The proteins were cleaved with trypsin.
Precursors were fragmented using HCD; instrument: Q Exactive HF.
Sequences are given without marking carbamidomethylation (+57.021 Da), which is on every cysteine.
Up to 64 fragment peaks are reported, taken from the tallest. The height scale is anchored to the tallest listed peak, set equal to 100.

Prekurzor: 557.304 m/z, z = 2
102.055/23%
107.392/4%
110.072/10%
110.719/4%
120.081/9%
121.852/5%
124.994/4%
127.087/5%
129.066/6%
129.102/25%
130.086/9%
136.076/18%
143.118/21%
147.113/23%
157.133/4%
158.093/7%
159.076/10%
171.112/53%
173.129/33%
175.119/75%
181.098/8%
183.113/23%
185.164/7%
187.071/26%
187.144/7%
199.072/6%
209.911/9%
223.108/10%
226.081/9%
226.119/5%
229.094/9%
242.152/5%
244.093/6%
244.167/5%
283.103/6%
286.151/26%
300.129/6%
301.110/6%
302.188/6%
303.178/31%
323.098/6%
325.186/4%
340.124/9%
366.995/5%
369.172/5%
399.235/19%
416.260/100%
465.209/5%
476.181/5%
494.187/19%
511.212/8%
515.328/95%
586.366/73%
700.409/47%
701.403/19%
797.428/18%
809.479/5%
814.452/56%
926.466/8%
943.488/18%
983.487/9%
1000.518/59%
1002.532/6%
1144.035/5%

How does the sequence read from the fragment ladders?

Precursor: m/z 557.304; charge: 2+; neutral mass: 1112.593 Da.

Reading the y ions from the C-terminus, with water plus a proton (19.018) as the start:
y1 175.119: +156.101 = R
y2 303.178: +128.059 = Q
y3 416.260: +113.082 = L/I
y4 515.328: +99.068 = V
y5 586.366: +71.038 = A
y6 700.409: +114.043 = N
y7 814.452: +114.043 = N
y8 943.488: +129.036 = E
y9 1000.518: +57.030 = G
Taking the last y ion from MH+ leaves 113.08 = L/I

It matches LGENNAVLQR, which is 1112.594 Da by calculation. These steps cannot tell L from I.

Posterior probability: 99%
Labelled peaks: 102.055 = imm. E; 143.118 = a2; 158.093 = y1-NH3; 159.076 = internal GE-CO; 171.112 = b2; 175.119 = y1; 187.071 = internal GE; 226.081 = internal EN-H2O; 229.094 = internal NN; 244.093 = internal EN; 286.151 = y2-NH3; 300.129 = internal NNA; 303.178 = y2; 399.235 = y3-NH3; 416.260 = y3; 511.212 = b5-NH3; 515.328 = y4; 586.366 = y5; 700.409 = y6; 797.428 = y7-NH3; 814.452 = y7; 926.466 = y8-NH3; 943.488 = y8; 983.487 = y9-NH3; 1000.518 = y9